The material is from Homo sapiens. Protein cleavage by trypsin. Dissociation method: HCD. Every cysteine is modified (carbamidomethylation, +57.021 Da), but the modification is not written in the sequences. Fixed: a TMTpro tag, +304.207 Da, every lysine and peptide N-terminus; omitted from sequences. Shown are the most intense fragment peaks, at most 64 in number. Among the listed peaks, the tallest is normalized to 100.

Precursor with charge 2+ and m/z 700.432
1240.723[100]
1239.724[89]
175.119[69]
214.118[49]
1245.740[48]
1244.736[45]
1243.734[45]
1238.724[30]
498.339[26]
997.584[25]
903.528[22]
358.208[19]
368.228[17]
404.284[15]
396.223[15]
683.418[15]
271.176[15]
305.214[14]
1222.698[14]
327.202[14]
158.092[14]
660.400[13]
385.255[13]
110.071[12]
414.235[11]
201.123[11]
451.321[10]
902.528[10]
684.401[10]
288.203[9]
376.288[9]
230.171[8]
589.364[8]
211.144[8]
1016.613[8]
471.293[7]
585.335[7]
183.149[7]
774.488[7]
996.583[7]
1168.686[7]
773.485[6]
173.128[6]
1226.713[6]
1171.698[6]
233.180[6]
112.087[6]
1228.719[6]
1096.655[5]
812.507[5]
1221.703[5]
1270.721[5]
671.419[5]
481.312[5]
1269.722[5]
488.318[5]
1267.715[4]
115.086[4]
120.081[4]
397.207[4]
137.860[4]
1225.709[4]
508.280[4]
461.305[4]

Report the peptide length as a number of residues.
A total of 10 residues.

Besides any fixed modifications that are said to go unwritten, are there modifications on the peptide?
Modifications to report: none.

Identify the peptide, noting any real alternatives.
VGQALELPLR (very strong, 99%)

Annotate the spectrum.
112.087	immonium R-NH3
158.092	y1-NH3
175.119	y1
271.176	y2-NH3
288.203	y2
305.214	intact tag
368.228	y3-NH3
376.288	a1
385.255	y3
404.284	b1
461.305	b2
481.312	y4-NH3
498.339	y4
589.364	b3
660.400	b4
773.485	b5
902.528	b6
996.583	y9

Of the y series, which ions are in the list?
y1, y2, y3, y4 and y9.

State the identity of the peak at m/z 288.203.
The ion y2 gives the peak at m/z 288.203; it corresponds to the last 2 residues (LR), charge 1+.

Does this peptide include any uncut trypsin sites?
There are none.